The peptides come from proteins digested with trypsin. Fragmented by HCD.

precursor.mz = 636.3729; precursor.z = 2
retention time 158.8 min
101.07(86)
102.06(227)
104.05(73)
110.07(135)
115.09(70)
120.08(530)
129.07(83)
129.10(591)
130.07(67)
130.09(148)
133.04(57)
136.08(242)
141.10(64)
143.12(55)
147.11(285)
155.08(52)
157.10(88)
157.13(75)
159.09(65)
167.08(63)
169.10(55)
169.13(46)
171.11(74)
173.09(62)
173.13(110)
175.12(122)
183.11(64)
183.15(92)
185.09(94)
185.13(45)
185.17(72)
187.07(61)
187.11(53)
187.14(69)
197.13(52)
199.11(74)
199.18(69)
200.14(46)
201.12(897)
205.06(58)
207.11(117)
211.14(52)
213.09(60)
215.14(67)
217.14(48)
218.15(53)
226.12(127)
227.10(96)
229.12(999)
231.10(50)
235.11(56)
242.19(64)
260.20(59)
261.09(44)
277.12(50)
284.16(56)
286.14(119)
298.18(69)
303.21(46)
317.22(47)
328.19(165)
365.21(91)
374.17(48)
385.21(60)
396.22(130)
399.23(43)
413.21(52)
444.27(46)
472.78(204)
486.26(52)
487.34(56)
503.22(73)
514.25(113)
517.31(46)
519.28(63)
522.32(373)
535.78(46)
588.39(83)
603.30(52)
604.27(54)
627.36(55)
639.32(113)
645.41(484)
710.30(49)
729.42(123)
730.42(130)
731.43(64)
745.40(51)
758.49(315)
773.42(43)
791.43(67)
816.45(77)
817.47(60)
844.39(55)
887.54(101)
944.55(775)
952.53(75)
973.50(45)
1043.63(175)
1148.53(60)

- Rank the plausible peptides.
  {"DLVGELGTALRK": "99%"}

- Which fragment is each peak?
  147.11 y1 +K, 303.21 y2 +R, 487.34 y4 +AL, 588.39 y5 +T, 645.41 y6 +G, 758.49 y7 +L, 887.54 y8 +E, 444.27 y8++, 944.55 y9 +G, 472.78 y9++, 1043.63 y10 +V, 522.32 y10++, 229.12 b2 +DL, 328.19 b3 +V, 385.21 b4 +G, 514.25 b5 +E, 129.10 y1-H2O, 130.09 y1-NH3, 201.12 a2, 627.36 p-H2O++, 143.12 int LG-CO, 155.08 int TA-H2O, 157.10 int VG, 157.13 int AL-CO, 171.11 int LG, 173.09 int TA, 185.13 int AL, 187.07 int GE, 286.14 int VGE, 399.23 int LVGE, 102.06 Imm-E

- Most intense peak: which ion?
  Peak m/z 229.12 -> b2: the first 2 residues (DL), charge 1+.

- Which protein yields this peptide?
  Tissue alpha-L-fucosidase (FUCA1, P04066), residues 163 to 174.